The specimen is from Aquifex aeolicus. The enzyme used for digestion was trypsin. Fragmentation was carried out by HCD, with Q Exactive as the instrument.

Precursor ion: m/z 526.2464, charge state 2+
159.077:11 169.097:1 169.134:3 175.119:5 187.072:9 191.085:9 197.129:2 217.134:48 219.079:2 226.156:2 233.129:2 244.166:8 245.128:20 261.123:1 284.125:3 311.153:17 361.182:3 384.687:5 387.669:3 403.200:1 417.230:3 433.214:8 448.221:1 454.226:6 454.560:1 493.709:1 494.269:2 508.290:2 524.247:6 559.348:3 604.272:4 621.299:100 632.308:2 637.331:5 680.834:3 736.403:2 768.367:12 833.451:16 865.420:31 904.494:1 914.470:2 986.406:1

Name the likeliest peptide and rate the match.
1. GEPFPYGER	99%

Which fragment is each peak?
a2 (159.08), y1 (175.12), b2 (187.07), int(PF-CO) (217.13), int(PY-CO) (233.13), int(PF) (245.13), int(PY) (261.12), b3 (284.13), y5^2 (311.15), y3 (361.18), y6^2 (384.69), y7^2 (433.21), y4 (524.25), y5-NH3 (604.27), y5 (621.30), y6 (768.37), y7 (865.42)
Probably co-isolated: M[+15.9949]APVEAYVR (2+), giving b2 (219.08), y4 (508.29), y5 (637.33), y6 (736.40), y7 (833.45), y8 (904.49)